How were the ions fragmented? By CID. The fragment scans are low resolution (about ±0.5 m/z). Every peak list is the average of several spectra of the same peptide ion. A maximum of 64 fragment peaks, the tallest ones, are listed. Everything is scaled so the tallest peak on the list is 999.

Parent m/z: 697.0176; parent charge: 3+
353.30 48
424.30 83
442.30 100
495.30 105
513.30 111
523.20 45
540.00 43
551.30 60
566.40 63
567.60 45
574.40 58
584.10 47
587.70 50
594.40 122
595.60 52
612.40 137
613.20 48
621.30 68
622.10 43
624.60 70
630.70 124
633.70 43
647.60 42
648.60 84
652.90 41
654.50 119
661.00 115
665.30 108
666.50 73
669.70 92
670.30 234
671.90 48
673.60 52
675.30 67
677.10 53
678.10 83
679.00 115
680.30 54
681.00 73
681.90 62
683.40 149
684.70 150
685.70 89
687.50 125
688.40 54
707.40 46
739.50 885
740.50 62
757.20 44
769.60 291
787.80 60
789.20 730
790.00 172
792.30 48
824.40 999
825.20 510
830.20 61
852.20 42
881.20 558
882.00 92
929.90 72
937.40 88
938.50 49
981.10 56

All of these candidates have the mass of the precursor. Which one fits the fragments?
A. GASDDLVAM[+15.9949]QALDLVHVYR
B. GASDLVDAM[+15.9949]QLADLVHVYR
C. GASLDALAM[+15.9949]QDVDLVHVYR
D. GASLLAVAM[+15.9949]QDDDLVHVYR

Answer: D (GASLLAVAM[+15.9949]QDDDLVHVYR).

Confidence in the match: high, 99%
Explained peaks: 574.40 (y(4)+), 566.40 (y(9)++), 630.70 (y(10)++), 739.50 (y(12)++), 789.20 (y(13)++), 824.40 (y(14)++), 881.20 (y(15)++), 937.40 (y(16)++), 981.10 (y(17)++), 654.50 (y(17)+++), 678.10 (y(18)+++), 442.30 (b(5)+), 513.30 (b(6)+), 612.40 (b(7)+), 683.40 (b(8)+), 424.30 (b(5)-H2O+), 495.30 (b(6)-H2O+), 594.40 (b(7)-H2O+), 595.60 (b(7)-H2O+ isotope)